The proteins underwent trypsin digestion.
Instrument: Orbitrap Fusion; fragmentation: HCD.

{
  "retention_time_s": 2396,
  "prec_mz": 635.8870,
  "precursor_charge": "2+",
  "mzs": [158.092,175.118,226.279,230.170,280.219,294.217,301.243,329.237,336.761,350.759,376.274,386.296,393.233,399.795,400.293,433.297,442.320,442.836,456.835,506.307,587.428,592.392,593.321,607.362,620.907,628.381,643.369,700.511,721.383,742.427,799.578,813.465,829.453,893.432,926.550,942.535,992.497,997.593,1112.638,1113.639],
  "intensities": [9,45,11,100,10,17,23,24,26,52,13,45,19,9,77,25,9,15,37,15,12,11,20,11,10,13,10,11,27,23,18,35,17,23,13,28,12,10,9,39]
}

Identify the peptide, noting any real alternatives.
[TMT6plex]-VLGENAIAVR, near certain, 99%

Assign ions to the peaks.
158.092  y1-NH3
175.118  y1
230.170  whole tag
301.243  a1
329.237  b1
442.320  b2
628.381  b4
742.427  b5
813.465  b6
829.453  y8
926.550  b7
942.535  y9
997.593  b8

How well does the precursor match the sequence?
Calculated m/z 635.8877 implies an error of -1.0 ppm.

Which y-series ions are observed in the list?
y1, y8 and y9.

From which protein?
Nipped-B-like protein (NIPBL, Q6KC79), residues 1780 to 1789.